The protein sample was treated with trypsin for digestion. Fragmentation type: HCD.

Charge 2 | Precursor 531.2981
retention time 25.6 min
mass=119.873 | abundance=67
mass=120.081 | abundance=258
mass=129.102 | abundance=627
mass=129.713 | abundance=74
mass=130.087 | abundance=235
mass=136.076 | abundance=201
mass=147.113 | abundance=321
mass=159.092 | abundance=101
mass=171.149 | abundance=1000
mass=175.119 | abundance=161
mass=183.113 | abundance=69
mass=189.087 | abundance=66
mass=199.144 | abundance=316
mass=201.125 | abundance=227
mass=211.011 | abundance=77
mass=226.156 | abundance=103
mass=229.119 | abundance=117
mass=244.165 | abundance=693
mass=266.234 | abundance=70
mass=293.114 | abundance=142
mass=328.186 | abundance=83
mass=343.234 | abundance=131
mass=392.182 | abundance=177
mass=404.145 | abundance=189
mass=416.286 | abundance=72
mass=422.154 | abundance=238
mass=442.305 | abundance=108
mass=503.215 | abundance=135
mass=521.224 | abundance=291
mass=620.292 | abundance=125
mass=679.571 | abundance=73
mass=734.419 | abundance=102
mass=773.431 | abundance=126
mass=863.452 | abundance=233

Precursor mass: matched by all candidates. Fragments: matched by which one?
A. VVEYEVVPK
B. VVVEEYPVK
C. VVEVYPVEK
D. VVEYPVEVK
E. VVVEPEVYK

A, VVEYEVVPK. b and y ion matches: 8 for A, 4 for B, 5 for C, 5 for D and 3 for E.

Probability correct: 0.99
Peak assignments: a2+ 171.15, y2+ 244.17, y1-H2O+ 129.10, y1+ 147.11, b2+ 199.14, VEYE internal 521.22, EYE internal 422.15, y1-NH3+ 130.09, y7+ 863.45, VE-CO internal 201.13, imm(Y) 136.08, EYE-H2O internal 404.15, VEY internal 392.18, EY internal 293.11, y3+ 343.23, b5+ 620.29, VE internal 229.12, y4+ 442.31, y2-H2O+ 226.16, b3+ 328.19